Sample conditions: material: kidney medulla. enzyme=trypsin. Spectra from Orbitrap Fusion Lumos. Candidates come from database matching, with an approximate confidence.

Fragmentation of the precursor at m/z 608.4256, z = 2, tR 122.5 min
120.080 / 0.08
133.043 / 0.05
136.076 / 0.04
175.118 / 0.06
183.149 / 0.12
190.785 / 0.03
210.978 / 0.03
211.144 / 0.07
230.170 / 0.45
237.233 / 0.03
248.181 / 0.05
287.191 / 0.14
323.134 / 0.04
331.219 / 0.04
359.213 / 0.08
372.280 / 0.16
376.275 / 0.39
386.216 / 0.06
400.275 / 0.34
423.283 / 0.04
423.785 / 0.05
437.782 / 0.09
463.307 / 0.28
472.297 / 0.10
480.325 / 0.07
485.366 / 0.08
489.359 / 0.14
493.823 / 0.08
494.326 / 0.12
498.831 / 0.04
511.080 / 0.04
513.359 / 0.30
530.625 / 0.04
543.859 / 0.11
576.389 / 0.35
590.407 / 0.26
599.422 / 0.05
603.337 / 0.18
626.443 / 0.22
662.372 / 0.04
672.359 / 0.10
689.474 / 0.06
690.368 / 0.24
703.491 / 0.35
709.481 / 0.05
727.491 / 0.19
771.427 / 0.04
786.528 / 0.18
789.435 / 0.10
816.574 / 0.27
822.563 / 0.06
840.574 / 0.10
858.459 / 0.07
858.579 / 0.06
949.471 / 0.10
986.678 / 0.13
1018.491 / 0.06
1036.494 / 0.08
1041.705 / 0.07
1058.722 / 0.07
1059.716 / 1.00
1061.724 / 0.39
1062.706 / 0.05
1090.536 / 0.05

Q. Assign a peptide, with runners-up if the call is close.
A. (+229.16)-GLILTLK(+229.16) 98%

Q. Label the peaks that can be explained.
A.
cleaved tag	230.170
b1	287.191
a2	372.280
y1	376.275
b2	400.275
a3	485.366
y2	489.359
b3	513.359
y3	590.407
prec-H2O²⁺	599.422
b4	626.443
y4	703.491
b5-H2O	709.481
b5	727.491
y5	816.574
b6-H2O	822.563
b6	840.574

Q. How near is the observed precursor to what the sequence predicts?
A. Theoretical m/z = 608.4257, thus error = -0.1 ppm.

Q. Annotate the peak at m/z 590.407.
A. You are looking at y3 at m/z 590.407, which corresponds to the last 3 residues (TLK), charge 1+.

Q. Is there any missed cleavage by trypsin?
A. No, none.

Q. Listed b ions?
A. b1, b2, b3, b4, b5 and b6.